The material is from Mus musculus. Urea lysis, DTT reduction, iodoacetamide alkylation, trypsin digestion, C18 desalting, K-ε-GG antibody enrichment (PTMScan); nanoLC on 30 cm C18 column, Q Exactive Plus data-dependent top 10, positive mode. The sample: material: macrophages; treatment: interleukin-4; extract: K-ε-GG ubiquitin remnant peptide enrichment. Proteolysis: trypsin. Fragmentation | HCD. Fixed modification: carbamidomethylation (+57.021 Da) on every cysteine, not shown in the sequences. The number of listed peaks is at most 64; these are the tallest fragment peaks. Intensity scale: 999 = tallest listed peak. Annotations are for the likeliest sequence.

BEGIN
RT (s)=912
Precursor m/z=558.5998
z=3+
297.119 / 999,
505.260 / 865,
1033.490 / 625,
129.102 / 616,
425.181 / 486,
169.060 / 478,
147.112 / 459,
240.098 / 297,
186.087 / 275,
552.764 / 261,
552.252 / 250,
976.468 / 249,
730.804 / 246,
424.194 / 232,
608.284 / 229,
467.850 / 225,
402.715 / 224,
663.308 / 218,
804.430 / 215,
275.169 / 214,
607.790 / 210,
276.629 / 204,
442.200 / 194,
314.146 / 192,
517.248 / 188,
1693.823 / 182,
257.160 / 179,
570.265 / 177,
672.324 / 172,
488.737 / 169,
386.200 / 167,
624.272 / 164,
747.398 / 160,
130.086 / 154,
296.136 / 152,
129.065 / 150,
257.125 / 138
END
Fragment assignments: y1+ = 147.112, y2+ = 275.169, y4+ = 505.260, y5+ = 747.398, y6++ = 402.715, y8+ = 976.468, y8++ = 488.737, y9+ = 1033.490, y9++ = 517.248, y10++ = 552.764, b2+ = 186.087, b3+ = 314.146, b4+ = 442.200, b5+ = 570.265, y1-H2O+ = 129.102, y1-NH3+ = 130.086, y2-H2O+ = 257.160, y3-H2O+ = 386.200, y11-H2O++ = 607.790, y11-NH3++ = 608.284, b2-NH3+ = 169.060, b3-H2O+ = 296.136, b3-NH3+ = 297.119, b4-H2O+ = 424.194, b4-NH3+ = 425.181, b5-H2O+ = 552.252, b6-NH3+ = 624.272, internal AG = 129.065, internal QQ = 257.125
Sequence: QGQQQAGGDGK(+114.04)TEQK, 0.99
Modified residues: a diglycine remnant of ubiquitin on K11 | Elemental formula: C65H108N24O28 | Mass error: +0.6 ppm | Explained intensity: 83% | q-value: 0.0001 | Protein: Heterogeneous nuclear ribonucleoprotein U (Hnrnpu, Q8VEK3) | Taxon: Mus musculus | Precursor neutral mass: 1672.778 Da | Order not shown by the fragments: Q1-G2, G8-D9, T12-E13